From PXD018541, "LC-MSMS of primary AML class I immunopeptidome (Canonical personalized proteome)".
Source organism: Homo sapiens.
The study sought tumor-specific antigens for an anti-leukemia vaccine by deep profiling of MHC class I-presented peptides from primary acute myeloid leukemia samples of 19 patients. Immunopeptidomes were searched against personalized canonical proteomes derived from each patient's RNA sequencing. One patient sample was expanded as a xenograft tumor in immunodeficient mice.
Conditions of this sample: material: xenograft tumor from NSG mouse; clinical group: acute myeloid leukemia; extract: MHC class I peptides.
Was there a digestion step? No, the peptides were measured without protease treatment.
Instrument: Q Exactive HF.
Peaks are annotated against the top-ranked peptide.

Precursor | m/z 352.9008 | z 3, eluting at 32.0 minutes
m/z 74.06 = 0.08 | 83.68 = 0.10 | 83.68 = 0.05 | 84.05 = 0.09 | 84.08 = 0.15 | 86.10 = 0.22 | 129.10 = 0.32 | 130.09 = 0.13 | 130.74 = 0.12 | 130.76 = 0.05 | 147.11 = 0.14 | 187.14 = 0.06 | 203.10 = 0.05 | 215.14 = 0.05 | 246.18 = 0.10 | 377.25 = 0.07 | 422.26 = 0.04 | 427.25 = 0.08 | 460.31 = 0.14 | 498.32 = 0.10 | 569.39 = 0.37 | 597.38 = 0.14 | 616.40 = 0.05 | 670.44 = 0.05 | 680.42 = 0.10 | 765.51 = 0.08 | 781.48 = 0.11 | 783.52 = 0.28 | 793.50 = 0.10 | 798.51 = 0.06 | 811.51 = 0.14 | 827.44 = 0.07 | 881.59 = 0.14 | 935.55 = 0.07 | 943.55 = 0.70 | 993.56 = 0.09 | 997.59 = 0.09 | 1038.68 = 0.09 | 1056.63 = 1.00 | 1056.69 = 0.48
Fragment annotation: [(74.06, "y1^2"), (84.08, "immonium K-17"), (86.10, "immonium L/I"), (129.10, "y1-18"), (130.09, "y1-17"), (147.11, "y1"), (246.18, "y2"), (460.31, "y4"), (498.32, "b5"), (569.39, "a6"), (597.38, "b6"), (616.40, "y6"), (680.42, "b7-18"), (783.52, "a8"), (793.50, "b8-18"), (811.51, "b8"), (1056.69, "p")]
Proposed sequence: GRVKGVTIVK
Estimated probability: 70%
Next best: VGRKGVITVK [30%]
Precursor neutral mass: 1055.681 Da